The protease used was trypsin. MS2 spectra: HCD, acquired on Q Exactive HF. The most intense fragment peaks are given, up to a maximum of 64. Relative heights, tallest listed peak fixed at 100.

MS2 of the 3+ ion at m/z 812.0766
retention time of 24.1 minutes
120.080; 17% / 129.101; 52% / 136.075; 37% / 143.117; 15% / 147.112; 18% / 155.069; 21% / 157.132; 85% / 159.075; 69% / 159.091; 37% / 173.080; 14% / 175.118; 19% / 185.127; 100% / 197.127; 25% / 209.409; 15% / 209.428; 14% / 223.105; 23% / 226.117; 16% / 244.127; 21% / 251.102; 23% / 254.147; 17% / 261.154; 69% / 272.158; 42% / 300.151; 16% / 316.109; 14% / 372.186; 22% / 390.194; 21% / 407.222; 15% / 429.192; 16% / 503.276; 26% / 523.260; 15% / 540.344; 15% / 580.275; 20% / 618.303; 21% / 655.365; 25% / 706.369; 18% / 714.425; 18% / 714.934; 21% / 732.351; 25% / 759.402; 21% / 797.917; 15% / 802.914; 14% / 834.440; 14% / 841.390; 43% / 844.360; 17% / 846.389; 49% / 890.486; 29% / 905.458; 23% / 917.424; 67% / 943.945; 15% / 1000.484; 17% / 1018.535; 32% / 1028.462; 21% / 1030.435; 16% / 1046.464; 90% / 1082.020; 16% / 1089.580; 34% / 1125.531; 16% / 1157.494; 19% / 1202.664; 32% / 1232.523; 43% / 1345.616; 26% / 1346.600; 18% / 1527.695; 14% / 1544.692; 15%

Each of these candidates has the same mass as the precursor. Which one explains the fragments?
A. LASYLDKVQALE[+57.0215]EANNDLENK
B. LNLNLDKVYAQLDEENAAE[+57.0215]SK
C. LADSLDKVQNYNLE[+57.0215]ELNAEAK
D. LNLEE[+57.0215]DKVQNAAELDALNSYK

A fits best.

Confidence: 0.90
Fragment matches:
m/z 185.13: b2
m/z 1046.46: y9
m/z 157.13: a2
m/z 261.15: y2
m/z 159.08: internal AS
m/z 917.42: y8
m/z 129.10: y1-H2O
m/z 846.39: y7
m/z 1232.52: y10
m/z 272.16: b3
m/z 136.08: imm(Y)
m/z 1089.58: b10
m/z 1202.66: b11
m/z 1018.54: b9
m/z 890.49: b8
m/z 503.28: y4
m/z 1345.62: y11
m/z 732.35: y6
m/z 223.11: internal SY-CO
m/z 251.10: internal SY
m/z 372.19: y3-H2O
m/z 390.19: y3
m/z 244.13: y2-NH3
m/z 1028.46: y9-H2O
m/z 618.30: y5
m/z 147.11: y1
m/z 254.15: b3-H2O
m/z 1000.48: y17++
m/z 300.15: internal LE[+57.0215]
m/z 429.19: internal LE[+57.0215]E
m/z 1125.53: y19++
m/z 1082.02: y18++
m/z 1544.69: y13
m/z 943.95: y16++
m/z 316.11: internal E[+57.0215]E
m/z 1527.70: y13-NH3